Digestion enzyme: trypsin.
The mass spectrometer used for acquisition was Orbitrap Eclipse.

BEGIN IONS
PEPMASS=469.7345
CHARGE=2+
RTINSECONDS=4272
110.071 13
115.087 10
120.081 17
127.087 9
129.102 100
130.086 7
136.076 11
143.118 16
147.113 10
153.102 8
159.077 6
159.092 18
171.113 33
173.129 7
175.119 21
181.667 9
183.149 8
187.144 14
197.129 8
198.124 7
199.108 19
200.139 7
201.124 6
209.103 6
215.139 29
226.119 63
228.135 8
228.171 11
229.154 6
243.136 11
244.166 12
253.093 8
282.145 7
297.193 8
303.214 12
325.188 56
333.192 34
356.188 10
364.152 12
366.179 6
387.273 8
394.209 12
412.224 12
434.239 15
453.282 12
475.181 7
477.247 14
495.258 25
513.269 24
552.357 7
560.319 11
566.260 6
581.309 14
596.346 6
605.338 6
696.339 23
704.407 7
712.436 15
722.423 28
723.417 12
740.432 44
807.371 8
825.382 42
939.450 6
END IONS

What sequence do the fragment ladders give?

Taking the precursor at m/z 469.7345 with its charge of 2+, we get a neutral mass of 937.454 Da.

From the C-terminus, the y series, with water plus one proton (19.018) as its origin:
y1 147.113: +128.095 = K
y2 333.192: +186.079 = W
y3 434.239: +101.047 = T
y4 581.309: +147.070 = F
y5 696.339: +115.030 = D
y6 825.382: +129.043 = E
Gap from the last y ion to MH+: 113.08 = L/I

The matched peptide is IEDFTWK, calculated mass 937.455 Da. The ladders do not distinguish L from I.

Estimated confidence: 0.99
Annotation: [(120.081, "F immonium"), (129.102, "y1-H2O"), (130.086, "y1-NH3"), (147.113, "y1"), (159.092, "W immonium"), (215.139, "a2"), (243.136, "b2"), (333.192, "y2"), (364.152, "internal DFT"), (434.239, "y3"), (581.309, "y4"), (696.339, "y5"), (807.371, "y6-H2O"), (825.382, "y6")]